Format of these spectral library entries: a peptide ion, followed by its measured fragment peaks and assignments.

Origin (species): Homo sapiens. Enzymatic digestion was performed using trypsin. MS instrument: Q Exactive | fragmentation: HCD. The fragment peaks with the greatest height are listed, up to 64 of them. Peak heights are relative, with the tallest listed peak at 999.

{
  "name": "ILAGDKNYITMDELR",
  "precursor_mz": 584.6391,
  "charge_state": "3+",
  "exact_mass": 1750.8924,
  "peak_list": [[101.072, 105], [102.055, 146, "imm. E"], [104.053, 112, "imm. M"], [110.072, 281], [120.081, 456], [129.102, 767], [130.065, 78], [130.087, 155], [131.071, 58], [131.082, 55], [136.076, 470, "imm. Y"], [143.118, 70], [147.113, 202], [157.097, 69], [157.134, 65, "internal LA-CO"], [158.093, 68, "y1-NH3"], [159.092, 108], [171.113, 62], [173.129, 62], [175.119, 360, "y1"], [183.056, 76], [183.112, 57], [185.129, 72, "internal LA"], [185.165, 124], [187.144, 71, "internal IT-CO"], [197.129, 70, "internal IT-H2O"], [199.181, 999, "a2"], [201.124, 113], [205.100, 72], [213.160, 57], [215.139, 82, "internal IT"], [226.119, 150], [227.176, 815, "b2"], [229.119, 55], [233.165, 128], [244.129, 90, "internal DK"], [258.145, 85], [284.124, 79], [288.203, 269, "y2"], [307.680, 120], [364.223, 76], [397.208, 89], [417.246, 207, "y3"], [455.250, 97], [468.242, 69], [469.206, 59], [486.231, 89], [532.275, 177, "y4"], [614.351, 652], [649.293, 94], [663.312, 189, "y5"], [705.344, 69], [712.397, 60, "b7"], [723.363, 68], [727.434, 295], [734.383, 63], [762.377, 54], [763.368, 73, "y13²⁺"], [764.361, 682, "y6"], [840.514, 65], [875.464, 115, "b8"], [877.444, 229, "y7"], [1040.506, 211, "y8"], [1154.553, 216, "y9"]]
}
Reliability: 99%